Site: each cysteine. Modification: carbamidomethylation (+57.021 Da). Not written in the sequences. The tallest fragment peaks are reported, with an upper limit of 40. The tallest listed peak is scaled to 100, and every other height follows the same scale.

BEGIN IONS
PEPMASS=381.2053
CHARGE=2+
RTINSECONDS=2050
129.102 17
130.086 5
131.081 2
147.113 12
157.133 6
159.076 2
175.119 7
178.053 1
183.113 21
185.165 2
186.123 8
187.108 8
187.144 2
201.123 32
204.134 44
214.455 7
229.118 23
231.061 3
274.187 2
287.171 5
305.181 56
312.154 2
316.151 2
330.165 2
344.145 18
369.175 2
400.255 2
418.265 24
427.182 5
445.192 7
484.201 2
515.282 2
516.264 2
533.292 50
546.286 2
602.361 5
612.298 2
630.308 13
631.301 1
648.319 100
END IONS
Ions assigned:
  648.319 y6
  305.181 y3
  533.292 y5
  204.134 y2
  201.123 a2
  418.265 y4
  229.118 b2
  344.145 b3
  129.102 y1-H2O
  630.308 y6-H2O
  147.113 y1
  186.123 y2-H2O
  187.108 y2-NH3
  445.192 int DDLT
  130.086 y1-NH3
  287.171 y3-H2O
  231.061 int DD
  316.151 a3
  131.081 int TG-CO
  330.165 int DLT
  400.255 y4-H2O
  516.264 y5-NH3
  312.154 int DLT-H2O
  159.076 int TG
  515.282 y5-H2O
Call: LDDLTGK 0.99
Modifications: none | Elemental formula: C32H56N8O13 | Precursor error: -0.8 ppm | Bond coverage: 6 of 6 | Neutral mass: 760.396 Da | Residues the ladder does not order: none

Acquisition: The proteins had been digested by trypsin. Mass spectrometer: Q Exactive HF.